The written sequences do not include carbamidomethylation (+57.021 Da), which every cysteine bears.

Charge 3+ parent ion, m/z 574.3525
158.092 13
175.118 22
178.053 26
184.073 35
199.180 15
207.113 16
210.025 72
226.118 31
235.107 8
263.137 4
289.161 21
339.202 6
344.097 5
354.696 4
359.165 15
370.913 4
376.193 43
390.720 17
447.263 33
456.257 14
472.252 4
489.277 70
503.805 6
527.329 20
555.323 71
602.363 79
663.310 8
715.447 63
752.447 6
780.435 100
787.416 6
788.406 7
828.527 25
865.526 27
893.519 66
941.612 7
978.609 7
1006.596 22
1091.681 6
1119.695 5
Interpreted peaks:
y_1-NH3 158.092
y_1 175.118
internal PQ 226.118
y_3 289.161
internal PQL 339.202
y_4-NH3 359.165
y_4 376.193
b_7(2+) 390.720
b_8(2+) 447.263
b_4 456.257
y_5-NH3 472.252
y_5 489.277
b_9(2+) 503.805
a_5 527.329
b_5 555.323
y_6 602.363
y_7 715.447
b_7 780.435
y_8 828.527
a_8 865.526
b_8 893.519
y_9 941.612
a_9 978.609
b_9 1006.596
b_10 1119.695
Best candidate: RIEGVPQLLILLSGGR - toss-up, 60%; RLEGVPQLLILLSGGR - long shot, 35%
Measured neutral mass: 1720.036 Da

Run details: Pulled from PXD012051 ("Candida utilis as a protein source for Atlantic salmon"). Sample organism: Salmo salar. Experimental condition: material: blood plasma. Protease for the digest: trypsin. Note that the instrument was Q Exactive.